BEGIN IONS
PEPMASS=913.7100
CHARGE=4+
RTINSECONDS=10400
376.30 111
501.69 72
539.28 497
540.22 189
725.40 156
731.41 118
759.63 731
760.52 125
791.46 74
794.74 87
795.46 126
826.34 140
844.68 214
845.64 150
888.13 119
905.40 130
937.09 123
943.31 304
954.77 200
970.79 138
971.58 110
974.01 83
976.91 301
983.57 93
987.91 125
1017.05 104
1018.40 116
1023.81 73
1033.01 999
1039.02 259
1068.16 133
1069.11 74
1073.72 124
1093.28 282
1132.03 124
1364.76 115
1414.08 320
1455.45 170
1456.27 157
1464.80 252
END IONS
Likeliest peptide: IESSSSTVAEGQTLDLSC(+57.02)VVAGQAHAQVTWYK(+229.16)
Confidence: 0.90
Elemental formula: C155[13C]4H252N41[15N]O54S; Monoisotopic mass: 3650.8089 Da; Explained intensity: 42%; Backbone bonds with an ion: 8 of 31; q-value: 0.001; Taxon: Homo sapiens; Stretches of unproven order: I1-V8, A9-E10, G11-L14, D15-A21, G22-V28
Annotation: 376.30 [y1+], 539.28 [y2+], 540.22 [y2+ 13C], 725.40 [y3+], 759.63 [y11++], 791.46 [b8+], 826.34 [y4+], 844.68 [y13++ or b17-H2O++], 888.13 [y22+++], 954.77 [y24+++], 974.01 [b19-H2O++ or y15++], 1068.16 [b21++], 1132.03 [y18++], 1414.08 [b28++], 1455.45 [b29-H2O++]

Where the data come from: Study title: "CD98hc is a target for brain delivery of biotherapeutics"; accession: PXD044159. Organism: Homo sapiens. Proteins were cut into peptides with trypsin. The spectra come from Orbitrap Fusion, and fragmentation was by CID. Low-resolution MS/MS; allow 0.5 m/z on fragment masses.